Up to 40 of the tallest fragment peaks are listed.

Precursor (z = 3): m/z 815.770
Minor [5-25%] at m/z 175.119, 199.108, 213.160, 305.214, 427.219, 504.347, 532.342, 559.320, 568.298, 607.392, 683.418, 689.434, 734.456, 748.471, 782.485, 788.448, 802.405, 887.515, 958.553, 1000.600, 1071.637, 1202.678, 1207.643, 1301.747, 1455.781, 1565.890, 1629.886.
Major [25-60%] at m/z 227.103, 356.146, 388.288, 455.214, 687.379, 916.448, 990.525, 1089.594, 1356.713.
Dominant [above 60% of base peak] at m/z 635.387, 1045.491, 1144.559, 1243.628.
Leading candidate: MAK(tmtpro)PEEVLVVENDQGEVVR (very high, 99%)
Formula: C99[13C]7H178N26[15N]2O35S | Theoretical neutral mass: 2444.2906 Da | Cleavages seen: 11 of 18 | Taxon: Rattus norvegicus | Order not shown by the fragments: M1-K3, P4-E6, G15-V18
Peak identities: 175.119 y1 +R, 559.320 y5, 687.379 y6 +Q, 802.405 y7 +D, 916.448 y8 +N, 1045.491 y9 +E, 1144.559 y10 +V, 1243.628 y11 +V, 1356.713 y12 +L, 1455.781 y13 +V, 635.387 b3 +MAK(tmtpro), 990.525 b6 +PEE, 1089.594 b7 +V, 1202.678 b8 +L, 1301.747 b9 +V, 607.392 a3, 199.108 int. PE-CO, 213.160 int. VL, 227.103 int. PE, 356.146 int. PEE, 455.214 int. PEEV, 504.347 int. AK(tmtpro), 568.298 int. PEEVL, 788.448 int. K(tmtpro)PEE, 305.214 cleaved tag

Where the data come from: Biological source: Rattus norvegicus. Sample details: material: hippocampus; time: young adult (8 weeks old at start); tmt mix: ethanol gavage and water gavage rats; fraction: 10. Protease: trypsin. Mass spectrometer used: Q Exactive HF.